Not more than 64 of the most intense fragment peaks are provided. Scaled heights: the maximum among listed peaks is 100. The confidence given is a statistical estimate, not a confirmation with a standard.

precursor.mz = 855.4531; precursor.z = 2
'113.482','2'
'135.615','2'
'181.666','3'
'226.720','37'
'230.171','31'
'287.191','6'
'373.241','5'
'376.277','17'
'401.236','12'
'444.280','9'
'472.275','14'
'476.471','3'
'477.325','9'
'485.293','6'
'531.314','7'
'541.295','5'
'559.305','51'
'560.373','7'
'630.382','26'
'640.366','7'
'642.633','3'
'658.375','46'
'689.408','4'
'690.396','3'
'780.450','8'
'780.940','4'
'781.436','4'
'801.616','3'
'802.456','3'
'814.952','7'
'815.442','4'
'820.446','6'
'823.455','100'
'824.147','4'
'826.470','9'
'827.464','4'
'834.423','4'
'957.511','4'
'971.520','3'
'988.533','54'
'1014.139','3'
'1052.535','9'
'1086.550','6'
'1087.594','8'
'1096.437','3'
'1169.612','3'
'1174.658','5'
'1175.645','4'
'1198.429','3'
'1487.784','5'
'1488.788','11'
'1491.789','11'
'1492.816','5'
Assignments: 230.171 = intact tag, 287.191 = b_1, 373.241 = a_2, 376.277 = y_1, 401.236 = b_2, 444.280 = a_3, 472.275 = b_3, 477.325 = y_2, 531.314 = a_4, 541.295 = b_4-H2O, 559.305 = b_4, 630.382 = a_5, 640.366 = b_5-H2O, 658.375 = b_5, 689.408 = y_4-CH4SO, 820.446 = y_5-CH4SO, 823.455 = p-CH4SO++, 826.470 = b_7, 827.464 = b_7 13C, 957.511 = b_8, 988.533 = y_7-CH4SO, 1052.535 = y_7, 1086.550 = b_9, 1087.594 = y_8-CH4SO
Potential peptides:
* (tmt)-GNASVPAMEM(ox)TK(tmt) | 90%
Mods: a TMT 6/10/11-plex tag on the N-terminus, oxidation on M10 and a TMT 6/10/11-plex tag on K12; Chemical formula: C66[13C]8H126N16[15N]2O23S2; Monoisotopic mass: 1708.8894 Da; Explained intensity: 74%; Backbone bonds with an ion: 10 of 11; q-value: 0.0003; Precursor neutral mass: 1708.892 Da; Stretches of unproven order: P6-A7

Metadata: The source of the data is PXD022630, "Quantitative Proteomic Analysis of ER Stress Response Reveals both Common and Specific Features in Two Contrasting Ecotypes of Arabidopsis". Origin (species): Arabidopsis thaliana. Recorded for this sample: material: whole seedlings. The digest was prepared with trypsin. The instrument in this experiment was Q Exactive; ions were fragmented by HCD.